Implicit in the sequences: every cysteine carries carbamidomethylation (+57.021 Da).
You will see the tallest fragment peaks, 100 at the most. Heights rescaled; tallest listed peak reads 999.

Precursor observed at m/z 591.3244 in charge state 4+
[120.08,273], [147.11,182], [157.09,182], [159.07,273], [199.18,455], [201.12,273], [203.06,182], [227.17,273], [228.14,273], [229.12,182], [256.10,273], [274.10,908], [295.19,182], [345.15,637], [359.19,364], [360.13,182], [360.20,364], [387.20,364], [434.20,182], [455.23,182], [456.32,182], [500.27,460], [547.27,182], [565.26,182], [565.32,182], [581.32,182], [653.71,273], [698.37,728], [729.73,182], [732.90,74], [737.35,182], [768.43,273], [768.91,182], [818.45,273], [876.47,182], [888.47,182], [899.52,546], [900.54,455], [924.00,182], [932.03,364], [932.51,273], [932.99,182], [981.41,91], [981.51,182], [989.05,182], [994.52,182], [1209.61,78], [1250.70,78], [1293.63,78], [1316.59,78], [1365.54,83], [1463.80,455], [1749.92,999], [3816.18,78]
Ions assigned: y1 (147.11), y8 (899.52), y11 (1250.70), y13 (1463.80), y15++ (818.45), y16 (1749.92), b2 (159.07), b3 (274.10), b5 (500.27), b3-H2O (256.10), b12-H2O (1209.61)
Candidate sequences:
* ASDIIINTANVDHVPSAEVLRK (90%)
PTMs: none
Elemental formula: C102H172N30O34
Precursor mass error: +1.4 ppm
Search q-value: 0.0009
Residues whose order the peaks leave open: A1-S2, T8-A9, N10-V11, D12-V14, P15-R21

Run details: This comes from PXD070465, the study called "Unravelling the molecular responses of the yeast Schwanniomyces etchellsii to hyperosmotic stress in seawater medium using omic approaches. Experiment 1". Experimental condition: organism: Schwanniomyces etchellsii; strain: CECT 11406; material: yeast cells. The enzyme used for digestion was trypsin. The instrument was TripleTOF 6600+.